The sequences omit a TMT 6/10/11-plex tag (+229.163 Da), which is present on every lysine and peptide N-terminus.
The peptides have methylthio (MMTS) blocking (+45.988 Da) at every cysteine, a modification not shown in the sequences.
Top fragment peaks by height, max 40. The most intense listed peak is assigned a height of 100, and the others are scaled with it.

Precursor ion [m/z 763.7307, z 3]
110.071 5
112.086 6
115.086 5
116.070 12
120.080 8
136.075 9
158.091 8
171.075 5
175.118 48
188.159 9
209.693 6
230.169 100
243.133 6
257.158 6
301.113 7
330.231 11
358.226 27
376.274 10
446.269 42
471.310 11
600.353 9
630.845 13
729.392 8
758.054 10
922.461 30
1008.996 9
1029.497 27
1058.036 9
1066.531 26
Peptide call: QLEEANDLLRTESDTAVR
Certainty: 90%
Other candidates: none close
Calculated mass: 2288.1811 Da
Mass error: -4.7 ppm
Share of listed intensity explained: 79%
Assignments: 112.086 [immonium R-NH3] | 158.091 [y1-NH3] | 175.118 [y1] | 230.169 [whole tag] | 243.133 [internal-LE] | 257.158 [y2-NH3] | 301.113 [internal-AND] | 330.231 [a1] | 358.226 [b1] | 446.269 [y4] | 471.310 [b2] | 600.353 [b3] | 630.845 [y11++] | 729.392 [b4] | 758.054 [prec-NH3+++] | 922.461 [b14++] | 1029.497 [b7] | 1058.036 [b17++]

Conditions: Species in the dataset: Mus musculus and Rattus norvegicus. The peptides result from digestion with trypsin. The instrument in this experiment was Q Exactive HF.